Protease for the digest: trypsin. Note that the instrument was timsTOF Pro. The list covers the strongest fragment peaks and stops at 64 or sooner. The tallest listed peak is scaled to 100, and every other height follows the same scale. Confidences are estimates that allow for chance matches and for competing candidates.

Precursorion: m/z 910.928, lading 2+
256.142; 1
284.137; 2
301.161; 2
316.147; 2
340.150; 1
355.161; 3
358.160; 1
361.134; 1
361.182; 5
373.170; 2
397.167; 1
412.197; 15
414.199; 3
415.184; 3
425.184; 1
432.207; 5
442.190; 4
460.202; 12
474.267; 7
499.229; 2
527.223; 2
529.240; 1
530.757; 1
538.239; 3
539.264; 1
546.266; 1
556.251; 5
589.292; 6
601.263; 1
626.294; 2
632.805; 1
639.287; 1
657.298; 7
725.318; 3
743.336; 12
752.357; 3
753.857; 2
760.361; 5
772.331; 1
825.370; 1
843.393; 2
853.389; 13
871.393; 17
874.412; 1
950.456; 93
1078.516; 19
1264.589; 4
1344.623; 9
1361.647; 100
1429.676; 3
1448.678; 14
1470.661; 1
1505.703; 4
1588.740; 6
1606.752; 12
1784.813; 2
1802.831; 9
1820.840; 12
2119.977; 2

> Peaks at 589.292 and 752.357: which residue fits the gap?
A gap of 163.065 fits tyrosine (Y), residue mass 163.063.

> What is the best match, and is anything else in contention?
DVTGSPWQPTYDIGER
P(correct): 99%
Not ruled out: nothing close

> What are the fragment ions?
internal-PW-CO at 256.142 | internal-PW at 284.137 | b3+ at 316.147 | b4-H2O+ at 355.161 | y3+ at 361.182 | b4+ at 373.170 | internal-PWQ at 412.197 | internal-DIGE at 415.184 | a5+ at 432.207 | b5-H2O+ at 442.190 | b5+ at 460.202 | y4+ at 474.267 | internal-SPWQ at 499.229 | y9-H2O++ at 530.757 | y5+ at 589.292 | y10++ at 632.805 | b7-H2O+ at 725.318 | b7+ at 743.336 | y6+ at 752.357 | a8+ at 843.393 | b8+ at 871.393 | y8+ at 950.456 | y9+ at 1078.516 | y10+ at 1264.589 | y11-NH3+ at 1344.623 | y11+ at 1361.647 | y12+ at 1448.678 | y13+ at 1505.703 | y14-H2O+ at 1588.740 | y14+ at 1606.752 | p+ at 1820.840

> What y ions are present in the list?
y3, y4, y5, y6, y8, y9, y10, y11, y12, y13 and y14.

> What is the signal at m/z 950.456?
m/z 950.456: y8+, the last 8 residues (PTYDIGER), charge 1+.

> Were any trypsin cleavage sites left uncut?
No site was missed.